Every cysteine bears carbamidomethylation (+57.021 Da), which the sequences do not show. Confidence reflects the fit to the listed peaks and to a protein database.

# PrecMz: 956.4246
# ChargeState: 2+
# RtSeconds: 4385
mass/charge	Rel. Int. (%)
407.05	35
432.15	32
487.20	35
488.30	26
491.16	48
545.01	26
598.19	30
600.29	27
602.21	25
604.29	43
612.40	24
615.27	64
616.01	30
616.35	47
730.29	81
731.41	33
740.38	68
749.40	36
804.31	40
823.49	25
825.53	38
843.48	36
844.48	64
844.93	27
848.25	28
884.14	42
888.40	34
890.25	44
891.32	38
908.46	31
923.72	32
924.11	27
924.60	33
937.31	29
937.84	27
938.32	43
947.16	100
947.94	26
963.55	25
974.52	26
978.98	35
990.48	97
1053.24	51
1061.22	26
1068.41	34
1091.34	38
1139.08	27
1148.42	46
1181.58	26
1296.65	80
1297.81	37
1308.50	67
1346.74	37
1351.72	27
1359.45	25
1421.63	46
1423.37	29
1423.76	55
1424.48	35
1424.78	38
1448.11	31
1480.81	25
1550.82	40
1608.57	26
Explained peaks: 947.16 [p-H2O++], 730.29 [y6+], 1308.50 [y11+], 844.48 [y14++], 1053.24 [b9+], 491.16 [b4+], 1148.42 [y10+], 1421.63 [y12+], 938.32 [b8+], 604.29 [b5+], 1550.82 [y13+], 731.41 [y6+ M+1], 1608.57 [b14+], 974.52 [y8+], 602.21 [y5+]
Likeliest peptide: [Gln->pyro-Glu]-QLHELCSSDEQLNAER
Probability: 99%
Elemental formula: C77H122N24O31S
Calculated mass: 1910.8429 Da
Precursor error: -4.3 ppm
Protein's organism: Prymnesium parvum
Precursor neutral mass: 1910.835 Da

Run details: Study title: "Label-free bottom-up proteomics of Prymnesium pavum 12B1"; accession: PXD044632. Sample source (organism): Prymnesium parvum. Recorded for this sample: strain: 12B1; material: lyophilized cell pellet; extract: tryptic peptides (urea/SDS lysate). Proteolysis was carried out with trypsin. Spectra were acquired by CID fragmentation; the instrument was Orbitrap Fusion. The fragment scans are low resolution (about ±0.5 m/z).